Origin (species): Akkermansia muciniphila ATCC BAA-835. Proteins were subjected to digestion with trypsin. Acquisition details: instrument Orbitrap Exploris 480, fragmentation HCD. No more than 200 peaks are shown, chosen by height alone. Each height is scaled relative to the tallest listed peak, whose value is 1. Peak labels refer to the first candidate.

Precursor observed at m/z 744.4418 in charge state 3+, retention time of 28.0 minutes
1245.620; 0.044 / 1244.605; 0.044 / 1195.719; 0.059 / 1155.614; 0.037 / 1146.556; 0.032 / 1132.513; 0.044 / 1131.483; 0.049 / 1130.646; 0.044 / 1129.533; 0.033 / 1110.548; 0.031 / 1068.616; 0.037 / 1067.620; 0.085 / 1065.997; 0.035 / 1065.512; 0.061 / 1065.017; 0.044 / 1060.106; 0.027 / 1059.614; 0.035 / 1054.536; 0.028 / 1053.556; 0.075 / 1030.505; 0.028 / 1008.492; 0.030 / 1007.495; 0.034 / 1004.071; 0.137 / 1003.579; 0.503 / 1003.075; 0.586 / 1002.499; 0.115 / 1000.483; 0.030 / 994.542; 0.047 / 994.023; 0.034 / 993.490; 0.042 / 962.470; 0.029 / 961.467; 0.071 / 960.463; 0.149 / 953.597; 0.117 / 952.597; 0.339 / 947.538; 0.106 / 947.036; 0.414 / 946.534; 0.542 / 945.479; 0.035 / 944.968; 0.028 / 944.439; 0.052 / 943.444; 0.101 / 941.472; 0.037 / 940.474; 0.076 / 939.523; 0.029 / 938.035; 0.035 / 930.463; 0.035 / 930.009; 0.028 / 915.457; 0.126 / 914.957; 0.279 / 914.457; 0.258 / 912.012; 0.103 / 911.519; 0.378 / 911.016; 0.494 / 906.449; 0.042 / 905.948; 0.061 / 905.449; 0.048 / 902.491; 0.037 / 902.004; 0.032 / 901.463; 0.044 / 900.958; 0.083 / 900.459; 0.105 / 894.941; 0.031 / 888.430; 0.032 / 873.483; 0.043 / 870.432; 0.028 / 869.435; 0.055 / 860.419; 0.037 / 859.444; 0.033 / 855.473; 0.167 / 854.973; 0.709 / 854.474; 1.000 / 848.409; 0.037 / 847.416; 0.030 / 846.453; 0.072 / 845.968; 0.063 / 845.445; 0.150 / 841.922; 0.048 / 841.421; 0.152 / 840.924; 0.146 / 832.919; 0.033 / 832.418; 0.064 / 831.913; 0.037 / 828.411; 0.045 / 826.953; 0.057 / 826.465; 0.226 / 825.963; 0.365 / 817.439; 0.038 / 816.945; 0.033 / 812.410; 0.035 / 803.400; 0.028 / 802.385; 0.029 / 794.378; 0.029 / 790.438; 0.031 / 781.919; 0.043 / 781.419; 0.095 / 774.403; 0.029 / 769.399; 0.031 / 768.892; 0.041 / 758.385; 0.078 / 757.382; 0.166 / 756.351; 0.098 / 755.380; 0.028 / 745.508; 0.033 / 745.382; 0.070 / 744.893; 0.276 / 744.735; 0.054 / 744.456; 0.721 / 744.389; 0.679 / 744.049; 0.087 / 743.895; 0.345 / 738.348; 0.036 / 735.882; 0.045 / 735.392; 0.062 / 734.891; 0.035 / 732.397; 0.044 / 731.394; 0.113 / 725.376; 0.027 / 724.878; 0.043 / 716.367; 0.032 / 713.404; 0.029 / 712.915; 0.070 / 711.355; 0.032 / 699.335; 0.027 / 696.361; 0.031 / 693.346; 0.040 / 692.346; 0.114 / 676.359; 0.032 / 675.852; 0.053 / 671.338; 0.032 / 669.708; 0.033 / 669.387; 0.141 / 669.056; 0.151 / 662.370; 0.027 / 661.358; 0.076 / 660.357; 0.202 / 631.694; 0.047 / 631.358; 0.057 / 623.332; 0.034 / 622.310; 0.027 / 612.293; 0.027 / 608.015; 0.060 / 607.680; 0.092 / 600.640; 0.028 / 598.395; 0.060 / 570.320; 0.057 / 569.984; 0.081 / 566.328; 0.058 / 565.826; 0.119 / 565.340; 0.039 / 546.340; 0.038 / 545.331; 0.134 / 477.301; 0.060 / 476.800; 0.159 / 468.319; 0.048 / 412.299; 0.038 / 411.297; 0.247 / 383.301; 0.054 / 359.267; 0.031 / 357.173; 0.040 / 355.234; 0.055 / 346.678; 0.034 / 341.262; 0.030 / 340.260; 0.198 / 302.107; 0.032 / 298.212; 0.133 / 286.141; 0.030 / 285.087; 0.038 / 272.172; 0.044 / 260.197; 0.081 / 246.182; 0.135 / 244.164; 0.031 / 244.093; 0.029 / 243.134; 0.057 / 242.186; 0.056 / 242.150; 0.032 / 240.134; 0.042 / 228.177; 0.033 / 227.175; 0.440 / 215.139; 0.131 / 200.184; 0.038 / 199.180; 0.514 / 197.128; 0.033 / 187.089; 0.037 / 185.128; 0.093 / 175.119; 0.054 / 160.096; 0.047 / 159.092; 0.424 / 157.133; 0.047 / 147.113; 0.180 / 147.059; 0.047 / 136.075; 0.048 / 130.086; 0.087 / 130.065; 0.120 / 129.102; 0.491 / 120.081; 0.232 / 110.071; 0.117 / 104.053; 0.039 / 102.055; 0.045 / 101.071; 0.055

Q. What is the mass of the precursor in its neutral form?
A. Neutral mass = 3 × (m/z − 1.00728) = 2230.304 Da.

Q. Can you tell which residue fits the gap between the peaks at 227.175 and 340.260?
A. A gap of 113.085 fits leucine or isoleucine (L/I), residue mass 113.084.

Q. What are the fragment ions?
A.
101.071  imm(Q)
102.055  imm(E)
129.102  y1-18
130.086  y1-17
147.113  y1
157.133  internal-IA-28
185.128  internal-IA
199.180  a2
200.184  a2+i
227.175  b2
228.177  b2+i
242.150  internal-LQ
242.186  y2-18
260.197  y2
298.212  internal-IIA
340.260  b3
341.262  b3+i
355.234  internal-LQI
383.301  a4
411.297  b4
412.299  b4+i
476.800  y8(2+)
477.301  y8(2+)+i
598.395  y5
631.358  b12-18(2+)
669.056  y18(3+)
669.387  y18(3+)+i
699.335  internal-PETQKD
712.915  y12(2+)
825.963  y14(2+)
826.465  y14(2+)+i
845.968  y15-17(2+)
854.474  y15(2+)
854.973  y15(2+)+i
855.473  y15(2+)+2i
902.004  y16-18(2+)
911.016  y16(2+)
911.519  y16(2+)+i
946.534  y17(2+)
947.036  y17(2+)+i
947.538  y17(2+)+2i
952.597  y8
953.597  y8+i
1003.075  y18(2+)
1003.579  y18(2+)+i
1059.614  y19(2+)
1067.620  y9
1068.616  y9+i
1195.719  y10

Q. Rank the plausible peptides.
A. LIIAIGPETQKDPTRPLQIK 99%